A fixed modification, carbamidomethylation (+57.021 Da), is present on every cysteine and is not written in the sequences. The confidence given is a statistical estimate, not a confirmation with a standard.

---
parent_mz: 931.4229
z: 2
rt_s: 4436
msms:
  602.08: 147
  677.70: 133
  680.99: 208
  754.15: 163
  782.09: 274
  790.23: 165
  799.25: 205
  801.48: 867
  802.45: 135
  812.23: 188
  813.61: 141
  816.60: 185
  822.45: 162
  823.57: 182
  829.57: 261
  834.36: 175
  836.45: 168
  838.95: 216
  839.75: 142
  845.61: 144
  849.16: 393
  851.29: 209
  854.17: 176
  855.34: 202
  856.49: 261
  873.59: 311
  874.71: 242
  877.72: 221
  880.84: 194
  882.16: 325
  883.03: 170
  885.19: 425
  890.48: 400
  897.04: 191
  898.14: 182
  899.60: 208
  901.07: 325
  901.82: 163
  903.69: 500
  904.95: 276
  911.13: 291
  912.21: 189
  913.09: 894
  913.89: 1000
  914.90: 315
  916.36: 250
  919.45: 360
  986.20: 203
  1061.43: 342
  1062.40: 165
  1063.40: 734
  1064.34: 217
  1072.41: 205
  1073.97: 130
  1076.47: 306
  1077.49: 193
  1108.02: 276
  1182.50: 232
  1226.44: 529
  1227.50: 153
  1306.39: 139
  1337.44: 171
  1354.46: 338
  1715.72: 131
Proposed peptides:
  GFGFVQYFDPNDAADAK (0.90)
Monoisotopic mass: 1860.8319 Da
Mass error: -0.3 ppm
Share of listed intensity explained: 26%
Backbone bonds with an ion: 7 of 16
Neutral mass: 1860.831 Da
Interpreted peaks: 677.70 is y12²⁺, 799.25 is b7, 801.48 is y8, 802.45 is y8 13C, 829.57 is y15²⁺, 916.36 is y9, 1061.43 is b9, 1062.40 is b9 13C, 1063.40 is y10, 1064.34 is y10 13C, 1226.44 is y11, 1227.50 is y11 13C, 1354.46 is y12, 1715.72 is b16

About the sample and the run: Cleavage enzyme: trypsin. MS2 fragmentation method: CID. Low-resolution MS/MS; allow 0.5 m/z on fragment masses.